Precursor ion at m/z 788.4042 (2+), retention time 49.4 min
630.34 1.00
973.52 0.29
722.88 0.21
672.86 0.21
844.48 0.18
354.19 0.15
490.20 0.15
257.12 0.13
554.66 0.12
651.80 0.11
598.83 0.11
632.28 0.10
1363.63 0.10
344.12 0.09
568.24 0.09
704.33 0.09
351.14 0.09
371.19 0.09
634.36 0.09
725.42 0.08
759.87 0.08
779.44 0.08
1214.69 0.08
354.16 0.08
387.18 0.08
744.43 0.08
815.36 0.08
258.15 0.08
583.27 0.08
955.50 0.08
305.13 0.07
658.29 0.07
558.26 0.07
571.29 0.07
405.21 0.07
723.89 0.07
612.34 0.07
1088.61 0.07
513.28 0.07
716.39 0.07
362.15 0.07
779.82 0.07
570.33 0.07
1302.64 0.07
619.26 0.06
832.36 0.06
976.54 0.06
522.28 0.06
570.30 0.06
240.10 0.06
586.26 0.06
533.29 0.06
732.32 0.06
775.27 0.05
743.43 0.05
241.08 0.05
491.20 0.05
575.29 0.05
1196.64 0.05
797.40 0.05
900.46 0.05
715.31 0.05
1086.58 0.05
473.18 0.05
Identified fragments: 533.29 (y4), 630.34 (y5), 743.43 (y6), 844.48 (y7), 973.52 (y8), 722.88 (y12++), 732.32 (b6), 258.15 (y2-H2O), 387.18 (y3-H2O), 612.34 (y5-H2O), 725.42 (y6-H2O), 955.50 (y8-H2O), 1196.64 (y10-H2O), 598.83 (y10-H2O++), 344.12 (b3-H2O), 586.26 (b5-NH3), 815.36 (b7-H2O), 704.33 (a6), 371.19 (int. EQL)
Sequence: MTEQLETIPKEEK
ID confidence: 0.99
Formula: C67H114N16O25S; Monoisotopic mass: 1574.7862 Da; Explained intensity: 44%; Backbone bonds with an ion: 6 of 12; Protein: Microtubule-associated protein 2 (MAP2, P11137); Location: 1400-1412; Specificity: one end was not made by the enzyme

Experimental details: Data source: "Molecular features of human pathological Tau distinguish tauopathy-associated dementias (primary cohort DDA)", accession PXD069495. Sample from Homo sapiens. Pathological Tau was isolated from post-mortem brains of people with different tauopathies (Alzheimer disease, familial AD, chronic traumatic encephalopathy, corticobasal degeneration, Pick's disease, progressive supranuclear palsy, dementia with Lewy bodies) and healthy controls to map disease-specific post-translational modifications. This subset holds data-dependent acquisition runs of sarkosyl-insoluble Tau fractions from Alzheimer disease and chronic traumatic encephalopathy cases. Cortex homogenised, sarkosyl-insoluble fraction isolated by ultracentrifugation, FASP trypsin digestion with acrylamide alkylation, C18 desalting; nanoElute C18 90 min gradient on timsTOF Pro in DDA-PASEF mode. Sample conditions: material: cerebral cortex; clinical group: chronic traumatic encephalopathy; extract: sarkosyl-insoluble fraction. Enzymatic digestion was performed using trypsin. Acquisition was done on timsTOF Pro.